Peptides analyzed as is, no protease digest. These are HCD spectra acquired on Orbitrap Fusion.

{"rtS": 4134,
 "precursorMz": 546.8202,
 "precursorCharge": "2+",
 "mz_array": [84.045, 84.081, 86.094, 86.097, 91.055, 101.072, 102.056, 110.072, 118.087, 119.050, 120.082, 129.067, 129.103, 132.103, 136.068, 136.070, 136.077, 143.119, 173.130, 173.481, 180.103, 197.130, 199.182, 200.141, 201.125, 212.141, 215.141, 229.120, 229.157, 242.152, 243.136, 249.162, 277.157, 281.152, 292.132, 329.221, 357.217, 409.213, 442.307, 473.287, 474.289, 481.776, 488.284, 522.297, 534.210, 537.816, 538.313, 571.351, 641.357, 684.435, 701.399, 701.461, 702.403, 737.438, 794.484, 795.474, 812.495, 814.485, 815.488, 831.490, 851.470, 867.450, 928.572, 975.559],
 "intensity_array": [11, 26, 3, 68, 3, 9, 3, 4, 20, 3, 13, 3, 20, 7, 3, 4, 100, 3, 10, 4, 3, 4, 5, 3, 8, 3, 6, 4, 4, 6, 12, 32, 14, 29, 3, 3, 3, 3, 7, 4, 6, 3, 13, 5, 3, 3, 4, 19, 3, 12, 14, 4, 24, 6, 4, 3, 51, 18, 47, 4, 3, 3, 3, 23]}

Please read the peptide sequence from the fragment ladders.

Neutral mass 1091.626 Da (precursor m/z 546.8202, 2+).

From a start of water plus a proton (19.018), the y ions read from the C-terminal end:
y1 118.087: +99.069 = V
y2 281.152: +163.065 = Y
y3 409.213: +128.061 = Q
y4 522.297: +113.084 = L/I
Intact peptide (MH+) less the final y ion: 570.34 = an unassigned stretch

b ladder (N-terminus first), start = proton (1.007):
b(n) 329.221: +328.214 = an unassigned stretch
b(n) 442.307: +113.086 = L/I
b(n) 571.351: +129.044 = E
b(n) 684.435: +113.084 = L/I
b(n) 812.495: +128.060 = Q
b(n) 975.559: +163.064 = Y
Delta mass, final b ion to full peptide (MH+ minus water): 99.06 = V

Putting the steps together: [328.214]LELQYV. This is not a full sequence. L stands for leucine or isoleucine, which have the same mass.

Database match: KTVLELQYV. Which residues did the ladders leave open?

328.214 = KTV (calculated 328.211)
Calculated mass 1091.623 Da; observed 1091.626 Da.

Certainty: high, 99%
Peaks accounted for: y1 118.09, y2 281.15, y3 409.21, y4 522.30, b3 329.22, b4 442.31, b5 571.35, b6 684.44, b7 812.50, b8 975.56, b8 2+ 488.28, b2-H2O 212.14, b7-H2O 794.48, b7-NH3 795.47, precursor-H2O 2+ 537.82, precursor-NH3 2+ 538.31, internal TV-CO 173.13, internal TV 201.13, internal LE-CO 215.14, internal LQ 242.15, internal LE 243.14, internal QY 292.13, Imm-E-H2O 84.05, Imm-K-NH3 84.08, Imm-L/I 86.10, Imm-Q 101.07, Imm-E 102.06, Imm-Y 136.08